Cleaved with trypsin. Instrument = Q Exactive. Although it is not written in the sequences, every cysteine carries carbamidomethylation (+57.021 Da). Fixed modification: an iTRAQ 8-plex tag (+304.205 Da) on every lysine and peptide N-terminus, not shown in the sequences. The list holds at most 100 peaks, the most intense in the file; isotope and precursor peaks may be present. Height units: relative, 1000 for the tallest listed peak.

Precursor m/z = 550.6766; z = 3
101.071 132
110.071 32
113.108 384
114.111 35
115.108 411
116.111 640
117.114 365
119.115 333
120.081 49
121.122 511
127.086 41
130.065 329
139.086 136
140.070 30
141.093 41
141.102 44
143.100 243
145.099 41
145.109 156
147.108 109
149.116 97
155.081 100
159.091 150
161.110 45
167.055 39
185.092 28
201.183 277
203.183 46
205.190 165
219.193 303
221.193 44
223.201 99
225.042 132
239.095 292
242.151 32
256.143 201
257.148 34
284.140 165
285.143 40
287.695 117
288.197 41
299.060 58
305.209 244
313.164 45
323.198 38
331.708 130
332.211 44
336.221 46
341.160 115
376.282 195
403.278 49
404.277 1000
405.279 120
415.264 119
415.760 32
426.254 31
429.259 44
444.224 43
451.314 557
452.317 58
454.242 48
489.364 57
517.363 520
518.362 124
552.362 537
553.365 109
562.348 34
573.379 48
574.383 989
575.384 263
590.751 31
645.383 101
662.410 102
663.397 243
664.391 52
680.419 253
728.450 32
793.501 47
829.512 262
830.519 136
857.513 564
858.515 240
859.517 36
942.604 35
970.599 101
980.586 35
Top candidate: VIGPWIQTK - high, 99%
Modified residues: only the fixed ones
Molecular formula: C64[13C]14H128N18[15N]2O18
Explained intensity: 71%
Cleavages seen: 7 of 8
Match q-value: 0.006
Cleavage: one end was not made by the enzyme
Peak annotations:
451.314 y1 +K
552.362 y2 +T
680.419 y3 +Q
793.501 y4 +I
404.277 b1 +V
517.363 b2 +I
574.383 b3 +G
857.513 b5 +PW
970.599 b6 +I
662.410 y3-18
663.397 y3-17
331.708 y3-18^2+
376.282 a1
489.364 a2
829.512 a5
942.604 a6
127.086 int GP-28
155.081 int GP
341.160 int GPW
454.242 int IGPW
101.071 Q immonium
159.091 W immonium
305.209 whole tag
113.108 reporter ion
114.111 reporter ion
115.108 reporter ion
116.111 reporter ion
117.114 reporter ion
119.115 reporter ion
121.122 reporter ion
332.211 y3-18^2+ 13C
405.279 b1 13C
452.317 y1 13C
518.362 b2 13C
553.365 y2 13C
575.384 b3 13C
830.519 a5 13C
858.515 b5 13C
859.517 b5 13C2